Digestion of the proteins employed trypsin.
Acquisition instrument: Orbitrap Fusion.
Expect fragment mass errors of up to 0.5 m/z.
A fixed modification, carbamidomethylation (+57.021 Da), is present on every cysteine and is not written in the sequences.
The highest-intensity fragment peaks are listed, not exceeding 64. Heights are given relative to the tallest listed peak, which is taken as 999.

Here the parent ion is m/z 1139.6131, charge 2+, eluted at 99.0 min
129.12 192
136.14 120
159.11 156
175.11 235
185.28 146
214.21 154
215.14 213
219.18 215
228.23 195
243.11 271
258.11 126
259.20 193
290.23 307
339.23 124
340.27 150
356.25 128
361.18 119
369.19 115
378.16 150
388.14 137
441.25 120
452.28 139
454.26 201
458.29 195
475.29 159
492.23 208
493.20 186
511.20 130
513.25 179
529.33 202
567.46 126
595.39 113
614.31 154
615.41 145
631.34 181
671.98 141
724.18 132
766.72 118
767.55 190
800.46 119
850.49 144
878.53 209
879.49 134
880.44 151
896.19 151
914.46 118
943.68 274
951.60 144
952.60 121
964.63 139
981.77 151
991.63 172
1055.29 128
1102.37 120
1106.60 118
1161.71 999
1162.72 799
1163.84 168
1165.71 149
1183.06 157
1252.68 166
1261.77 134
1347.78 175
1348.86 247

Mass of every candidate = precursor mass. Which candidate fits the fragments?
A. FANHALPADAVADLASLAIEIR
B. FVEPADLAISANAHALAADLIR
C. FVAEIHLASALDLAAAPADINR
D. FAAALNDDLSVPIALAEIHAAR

Answer: D, FAAALNDDLSVPIALAEIHAAR. A count of matched b and y ions gives 2 for A, 2 for B, 1 for C and 13 for D.

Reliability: secure
What each peak is:
  175.11 y1
  454.26 y4
  567.46 y5
  767.55 y7
  880.44 y8
  951.60 y9
  1161.71 y11
  1347.78 y13
  219.18 b2
  290.23 b3
  361.18 b4
  228.23 y2-H2O
  800.46 b8-H2O
  914.46 b9-NH3
  1162.72 y11 isotope